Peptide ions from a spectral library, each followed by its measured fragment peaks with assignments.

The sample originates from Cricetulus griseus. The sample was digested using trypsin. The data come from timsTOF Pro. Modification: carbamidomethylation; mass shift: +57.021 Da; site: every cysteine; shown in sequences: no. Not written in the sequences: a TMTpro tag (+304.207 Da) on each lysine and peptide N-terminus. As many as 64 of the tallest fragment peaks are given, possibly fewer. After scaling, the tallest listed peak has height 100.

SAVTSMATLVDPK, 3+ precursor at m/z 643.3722
mz 101.071 intensity 3
mz 110.071 intensity 14
mz 136.074 intensity 7
mz 143.088 intensity 9
mz 147.100 intensity 2
mz 153.084 intensity 3
mz 155.083 intensity 22
mz 183.143 intensity 5
mz 191.086 intensity 3
mz 207.098 intensity 7
mz 211.145 intensity 3
mz 229.164 intensity 5
mz 239.150 intensity 13
mz 251.248 intensity 73
mz 255.250 intensity 82
mz 257.256 intensity 87
mz 261.270 intensity 99
mz 265.282 intensity 100
mz 281.158 intensity 3
mz 305.215 intensity 3 intact tag
mz 315.182 intensity 3
mz 317.204 intensity 4
mz 341.155 intensity 8
mz 349.192 intensity 3
mz 361.172 intensity 3
mz 373.156 intensity 2
mz 373.278 intensity 5
mz 392.248 intensity 5 b(1)
mz 404.282 intensity 5
mz 408.227 intensity 6
mz 451.318 intensity 19 y(1)
mz 463.282 intensity 22 b(2)
mz 505.287 intensity 6
mz 518.326 intensity 7
mz 522.357 intensity 5
mz 534.356 intensity 4 a(3)
mz 548.371 intensity 49 y(2)
mz 561.371 intensity 2
mz 562.349 intensity 24 b(3)
mz 589.367 intensity 4
mz 619.376 intensity 7
mz 633.385 intensity 4
mz 645.385 intensity 16 b(4)-H2O
mz 650.410 intensity 3
mz 663.397 intensity 48 b(4)
mz 677.411 intensity 2
mz 693.392 intensity 3
mz 713.393 intensity 4
mz 722.427 intensity 5
mz 731.421 intensity 3
mz 732.421 intensity 40 b(5)-H2O
mz 737.379 intensity 3
mz 747.465 intensity 11
mz 750.429 intensity 57 b(5)
mz 761.458 intensity 10
mz 781.421 intensity 3
mz 863.462 intensity 4 b(6)-H2O
mz 881.472 intensity 11 b(6)
mz 889.460 intensity 7
mz 909.467 intensity 3
mz 952.507 intensity 8 b(7)
mz 1003.514 intensity 2
mz 1035.543 intensity 3 b(8)-H2O
mz 1037.527 intensity 3
Est. probability: 99%

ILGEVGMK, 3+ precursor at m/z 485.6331
mz 113.072 intensity 11
mz 136.070 intensity 2
mz 150.101 intensity 1
mz 170.046 intensity 6
mz 173.149 intensity 3
mz 201.124 intensity 1
mz 203.104 intensity 5
mz 229.107 intensity 2
mz 239.150 intensity 2
mz 251.250 intensity 61
mz 255.250 intensity 67
mz 257.256 intensity 100
mz 259.214 intensity 93
mz 261.270 intensity 78
mz 263.149 intensity 3
mz 265.285 intensity 75
mz 273.173 intensity 3
mz 281.241 intensity 2
mz 285.227 intensity 2
mz 305.216 intensity 7 intact tag
mz 317.158 intensity 4
mz 387.174 intensity 1
mz 389.296 intensity 3
mz 390.304 intensity 14 a(1)
mz 404.280 intensity 1
mz 407.330 intensity 2
mz 417.297 intensity 2
mz 418.300 intensity 20 b(1)
mz 433.269 intensity 3
mz 434.283 intensity 2
mz 450.314 intensity 2
mz 451.320 intensity 22 y(1)
mz 531.379 intensity 11 b(2)
mz 533.378 intensity 1
mz 550.322 intensity 1
mz 564.394 intensity 1
mz 580.338 intensity 1
mz 582.358 intensity 4 y(2)
mz 588.402 intensity 26 b(3)
mz 639.382 intensity 10 y(3)
mz 689.451 intensity 13 a(4)
mz 717.445 intensity 23 b(4)
mz 744.465 intensity 1
mz 888.593 intensity 1
Est. probability: 99%

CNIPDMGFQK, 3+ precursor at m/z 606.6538
mz 120.080 intensity 58 Imm-F
mz 136.076 intensity 22
mz 145.078 intensity 3
mz 161.097 intensity 3
mz 173.144 intensity 3
mz 185.090 intensity 7
mz 205.108 intensity 5
mz 213.089 intensity 6
mz 229.135 intensity 8
mz 231.068 intensity 3
mz 237.116 intensity 11
mz 253.244 intensity 85
mz 255.250 intensity 100
mz 257.256 intensity 88
mz 259.261 intensity 82
mz 261.270 intensity 76
mz 265.282 intensity 72
mz 277.125 intensity 3
mz 281.194 intensity 3
mz 287.136 intensity 6
mz 299.190 intensity 5
mz 305.213 intensity 4 intact tag
mz 309.150 intensity 4
mz 331.167 intensity 3
mz 341.158 intensity 3
mz 343.155 intensity 4
mz 349.174 intensity 3
mz 353.203 intensity 3
mz 357.305 intensity 4
mz 373.283 intensity 3
mz 418.295 intensity 3
mz 420.241 intensity 4
mz 437.246 intensity 2 a(1)
mz 451.320 intensity 11 y(1)
mz 465.244 intensity 9 b(1)
mz 517.295 intensity 2
mz 519.353 intensity 4
mz 551.293 intensity 7 a(2)
mz 562.352 intensity 5 y(2)-NH3
mz 579.284 intensity 30 b(2)
mz 579.374 intensity 8 y(2)
mz 611.349 intensity 6
mz 631.280 intensity 2
mz 646.334 intensity 7
mz 648.355 intensity 2
mz 664.373 intensity 15 a(3)
mz 692.371 intensity 13 b(3)
mz 704.433 intensity 2
mz 710.411 intensity 2
mz 717.370 intensity 14
mz 747.448 intensity 2
mz 777.419 intensity 2
mz 783.468 intensity 3 y(4)
mz 816.439 intensity 7
mz 887.443 intensity 2
mz 904.454 intensity 5 b(5)
mz 908.476 intensity 2
mz 910.477 intensity 3
mz 914.504 intensity 2 y(5)
mz 1051.526 intensity 3
mz 1055.548 intensity 3
mz 1057.557 intensity 5
mz 1065.612 intensity 3
mz 1212.671 intensity 5
Est. probability: 99%

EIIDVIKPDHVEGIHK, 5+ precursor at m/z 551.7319
mz 110.072 intensity 86 Imm-H
mz 169.080 intensity 5
mz 185.164 intensity 2
mz 188.117 intensity 4
mz 190.065 intensity 6
mz 208.090 intensity 2
mz 239.148 intensity 8
mz 249.090 intensity 4
mz 253.097 intensity 5
mz 253.240 intensity 79
mz 255.250 intensity 100
mz 257.254 intensity 89
mz 261.270 intensity 90
mz 265.284 intensity 98
mz 271.162 intensity 5
mz 283.182 intensity 3
mz 285.211 intensity 3
mz 299.169 intensity 5
mz 305.215 intensity 7 intact tag
mz 309.189 intensity 3
mz 311.155 intensity 5
mz 327.228 intensity 7
mz 331.116 intensity 3
mz 347.252 intensity 3
mz 350.151 intensity 5
mz 351.149 intensity 2
mz 355.285 intensity 3
mz 367.171 intensity 2
mz 373.209 intensity 6
mz 388.285 intensity 5
mz 389.144 intensity 4
mz 406.264 intensity 7 a(1)
mz 413.166 intensity 3
mz 417.297 intensity 5
mz 430.264 intensity 2
mz 433.260 intensity 4
mz 434.256 intensity 31 b(1)
mz 451.318 intensity 7 y(1)
mz 461.305 intensity 6
mz 501.331 intensity 2
mz 503.320 intensity 2
mz 508.234 intensity 2
mz 519.346 intensity 8 a(2)
mz 538.222 intensity 2
mz 546.328 intensity 2
mz 547.339 intensity 23 b(2)
mz 588.374 intensity 5 y(2)
mz 617.269 intensity 2
mz 632.418 intensity 2 a(3)
mz 635.334 intensity 2
mz 636.325 intensity 4
mz 660.440 intensity 3
mz 690.369 intensity 1
mz 720.368 intensity 2
mz 758.479 intensity 2 y(4)
mz 775.454 intensity 20 b(4)
mz 782.395 intensity 2
mz 789.434 intensity 2
mz 811.443 intensity 2
mz 839.421 intensity 2
mz 853.517 intensity 3
mz 874.521 intensity 5 b(5)
mz 887.544 intensity 3 y(5)
mz 1182.684 intensity 2
Est. probability: 99%

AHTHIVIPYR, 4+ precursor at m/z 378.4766
mz 110.072 intensity 100 Imm-H
mz 111.071 intensity 2
mz 121.059 intensity 2
mz 136.075 intensity 36 Imm-Y
mz 149.078 intensity 2
mz 158.093 intensity 3 y(1)-NH3
mz 167.097 intensity 2
mz 177.086 intensity 2
mz 206.096 intensity 2
mz 223.164 intensity 3
mz 229.147 intensity 3
mz 231.137 intensity 4
mz 235.119 intensity 2
mz 237.098 intensity 9
mz 239.116 intensity 3 internal HT
mz 243.132 intensity 6
mz 251.249 intensity 24
mz 255.249 intensity 24
mz 257.162 intensity 29 b(2)++
mz 259.258 intensity 29
mz 261.269 intensity 24
mz 265.282 intensity 35
mz 295.170 intensity 3
mz 299.137 intensity 3
mz 321.161 intensity 2 y(2)-NH3
mz 331.175 intensity 3
mz 338.183 intensity 4 y(2)
mz 348.257 intensity 6 a(1)
mz 349.229 intensity 4
mz 351.161 intensity 4
mz 355.228 intensity 2
mz 376.252 intensity 12 b(1)
mz 385.223 intensity 2
mz 418.208 intensity 2 y(3)-NH3
mz 435.234 intensity 4 y(3)
mz 485.315 intensity 3 a(2)
mz 513.308 intensity 4 b(2)
mz 570.338 intensity 1
mz 596.352 intensity 3 b(3)-H2O
mz 609.420 intensity 2
mz 614.355 intensity 1 b(3)
mz 659.322 intensity 1
mz 705.404 intensity 1
Est. probability: 95%